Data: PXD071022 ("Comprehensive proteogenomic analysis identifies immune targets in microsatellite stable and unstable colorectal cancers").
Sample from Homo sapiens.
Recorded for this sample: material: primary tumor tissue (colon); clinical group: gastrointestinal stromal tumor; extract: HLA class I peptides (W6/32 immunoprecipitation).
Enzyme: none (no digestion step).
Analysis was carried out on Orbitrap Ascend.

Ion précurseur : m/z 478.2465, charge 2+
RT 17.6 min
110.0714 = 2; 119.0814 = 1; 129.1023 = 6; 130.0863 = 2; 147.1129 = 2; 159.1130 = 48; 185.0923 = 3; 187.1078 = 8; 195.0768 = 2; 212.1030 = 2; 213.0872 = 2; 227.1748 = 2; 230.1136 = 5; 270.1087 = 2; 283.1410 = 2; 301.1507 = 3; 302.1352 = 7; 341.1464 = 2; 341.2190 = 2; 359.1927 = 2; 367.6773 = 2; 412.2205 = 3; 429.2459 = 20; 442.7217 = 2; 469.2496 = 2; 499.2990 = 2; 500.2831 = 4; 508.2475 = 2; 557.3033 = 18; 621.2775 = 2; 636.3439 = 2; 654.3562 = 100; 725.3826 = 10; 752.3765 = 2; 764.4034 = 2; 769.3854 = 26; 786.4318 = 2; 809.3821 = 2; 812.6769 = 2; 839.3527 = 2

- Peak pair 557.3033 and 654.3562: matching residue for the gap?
  Taking the difference yields 97.0529, in agreement with proline (P), residue mass 97.0528.

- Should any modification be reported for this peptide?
  Negative.

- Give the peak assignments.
  147.1129 y1, 429.2459 y4, 500.2831 y5, 557.3033 y6, 654.3562 y7, 769.3854 y8, 187.1078 b2, 302.1352 b3, 809.3821 b9, 129.1023 y1-H2O, 130.0863 y1-NH3, 412.2205 y4-NH3, 159.1130 a2, 185.0923 internal DP-CO, 212.1030 internal PN, 213.0872 internal DP, 270.1087 internal DPG, 283.1410 internal APN, 341.1464 internal DPGA

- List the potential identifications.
  SVDPGAPNAK
ID confidence: very high, 99%

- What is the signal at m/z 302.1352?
  m/z 302.1352, ion b3, the first 3 residues (SVD), charge 1+.

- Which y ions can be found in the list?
  y1, y4, y5, y6, y7 and y8.